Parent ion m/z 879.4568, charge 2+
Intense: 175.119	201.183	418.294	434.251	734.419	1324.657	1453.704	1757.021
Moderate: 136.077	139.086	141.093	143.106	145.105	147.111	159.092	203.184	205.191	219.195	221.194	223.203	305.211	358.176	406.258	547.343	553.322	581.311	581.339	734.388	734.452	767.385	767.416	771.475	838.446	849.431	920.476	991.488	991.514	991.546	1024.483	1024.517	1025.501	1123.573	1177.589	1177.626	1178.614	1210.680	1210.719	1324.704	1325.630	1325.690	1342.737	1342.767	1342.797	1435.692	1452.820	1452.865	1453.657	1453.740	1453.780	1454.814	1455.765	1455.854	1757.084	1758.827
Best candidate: [iTRAQ8plex]-EFWAADVIFAER (prob. 99%)
Formula: C76[13C]7H120N19[15N]O22 | Error: -5.7 ppm | Bonds covered: 8 of 11 | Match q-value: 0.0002 | Taxon: Felis catus
Peak assignments: 159.092 imm. W, 175.119 y1, 305.211 tag ion, 358.176 y3-NH3, 406.258 a1, 434.251 b1, 553.322 a2, 734.419 y6, 767.416 b3, 838.446 b4, 849.431 y7, 920.476 y8, 991.514 y9, 1024.517 b6, 1123.573 b7, 1177.589 y10, 1324.657 y11

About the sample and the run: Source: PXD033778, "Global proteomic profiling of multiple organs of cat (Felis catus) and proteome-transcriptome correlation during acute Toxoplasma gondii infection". Sampled organism(s): Felis catus. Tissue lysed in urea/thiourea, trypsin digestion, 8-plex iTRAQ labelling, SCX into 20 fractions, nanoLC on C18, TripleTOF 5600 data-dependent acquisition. Proteins were proteolysed with trypsin. Spectra from TripleTOF 5600.